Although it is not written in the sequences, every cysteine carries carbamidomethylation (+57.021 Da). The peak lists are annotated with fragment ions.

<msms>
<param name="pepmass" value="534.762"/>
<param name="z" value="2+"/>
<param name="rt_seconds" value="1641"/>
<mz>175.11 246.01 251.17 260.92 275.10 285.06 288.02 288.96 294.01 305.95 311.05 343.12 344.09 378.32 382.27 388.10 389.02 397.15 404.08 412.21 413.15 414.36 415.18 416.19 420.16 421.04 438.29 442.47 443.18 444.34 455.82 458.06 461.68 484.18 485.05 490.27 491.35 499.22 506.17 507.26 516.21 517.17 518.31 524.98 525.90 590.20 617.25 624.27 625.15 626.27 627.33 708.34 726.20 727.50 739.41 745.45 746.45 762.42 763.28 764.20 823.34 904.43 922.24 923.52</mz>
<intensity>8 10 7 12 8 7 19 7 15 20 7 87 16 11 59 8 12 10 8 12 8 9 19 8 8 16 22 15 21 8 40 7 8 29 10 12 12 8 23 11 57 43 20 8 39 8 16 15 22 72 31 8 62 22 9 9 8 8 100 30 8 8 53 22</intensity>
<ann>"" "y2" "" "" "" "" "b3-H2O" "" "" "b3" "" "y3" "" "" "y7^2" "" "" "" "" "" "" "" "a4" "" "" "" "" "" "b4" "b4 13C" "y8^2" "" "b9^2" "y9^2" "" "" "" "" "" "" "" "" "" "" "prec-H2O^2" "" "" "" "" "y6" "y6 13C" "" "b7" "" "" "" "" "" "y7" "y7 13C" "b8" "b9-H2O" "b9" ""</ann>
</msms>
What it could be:
- TGFHN[Ammonia-loss]GEPVK (70%)

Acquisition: The specimen is from Escherichia coli. Sample details: material: cells. Digested with trypsin. Fragment spectra were generated by CID and measured on LTQ Orbitrap Elite. Fragment masses are of low resolution, good to about 0.5 m/z.